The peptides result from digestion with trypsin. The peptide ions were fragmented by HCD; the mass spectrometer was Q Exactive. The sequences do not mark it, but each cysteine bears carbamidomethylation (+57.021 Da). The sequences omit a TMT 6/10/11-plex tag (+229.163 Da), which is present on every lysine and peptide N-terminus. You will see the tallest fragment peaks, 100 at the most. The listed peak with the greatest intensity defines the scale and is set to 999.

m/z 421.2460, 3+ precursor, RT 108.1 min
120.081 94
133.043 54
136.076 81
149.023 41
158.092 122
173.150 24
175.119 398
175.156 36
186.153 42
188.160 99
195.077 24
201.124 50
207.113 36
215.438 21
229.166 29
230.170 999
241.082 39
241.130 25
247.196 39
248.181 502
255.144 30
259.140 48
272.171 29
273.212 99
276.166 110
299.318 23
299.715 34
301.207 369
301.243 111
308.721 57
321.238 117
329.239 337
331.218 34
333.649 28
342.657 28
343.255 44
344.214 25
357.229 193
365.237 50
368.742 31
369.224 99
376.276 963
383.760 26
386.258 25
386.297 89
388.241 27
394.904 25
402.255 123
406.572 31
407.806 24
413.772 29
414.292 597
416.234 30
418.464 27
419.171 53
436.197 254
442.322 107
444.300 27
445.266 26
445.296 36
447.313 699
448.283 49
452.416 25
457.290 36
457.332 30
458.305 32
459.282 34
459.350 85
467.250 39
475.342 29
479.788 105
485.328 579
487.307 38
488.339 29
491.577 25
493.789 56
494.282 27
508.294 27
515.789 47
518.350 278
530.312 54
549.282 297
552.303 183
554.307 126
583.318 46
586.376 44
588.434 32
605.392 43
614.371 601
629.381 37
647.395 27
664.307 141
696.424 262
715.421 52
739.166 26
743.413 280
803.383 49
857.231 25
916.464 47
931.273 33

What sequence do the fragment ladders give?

Precursor m/z 421.2460, charge 3+, neutral mass 1260.716 Da.

We read the y series from the C-terminus, starting from water plus a proton (19.018):
y1 175.119: +156.101 = R
y2 276.166: +101.047 = T
y3 436.197: +160.031 = C(+57.02)
y4 549.282: +113.085 = L/I
y5 664.307: +115.025 = D
Taking the last y ion from MH+ leaves 597.42 = residues left unassigned

With a proton (1.007) as the starting point, the b ladder from the N-terminus reads:
b1 329.239: +328.232 = V with the terminal +229.16
b2 442.322: +113.083 = L/I

Between the cleavages of b 442.322 and y 664.307, by the precursor mass: 156.10 = R

The peptide in the match is VLRDLCTR, at 1260.718 Da by calculation. The steps do not tell L from I, so the letters chosen there are not shown by the ladders.

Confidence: 99%
Matched peaks: 133.043 -> Imm-C(cam) | 158.092 -> y1-NH3 | 175.119 -> y1 | 230.170 -> cleaved tag | 259.140 -> y2-NH3 | 276.166 -> y2 | 299.715 -> b3++ | 301.243 -> a1 | 329.239 -> b1 | 357.229 -> b4++ | 413.772 -> b5++ | 419.171 -> y3-NH3 | 436.197 -> y3 | 442.322 -> b2 | 467.250 -> y7++ | 493.789 -> b6++ | 549.282 -> y4 | 664.307 -> y5 | 696.424 -> b4-NH3 | 803.383 -> y6-NH3 | 916.464 -> y7-NH3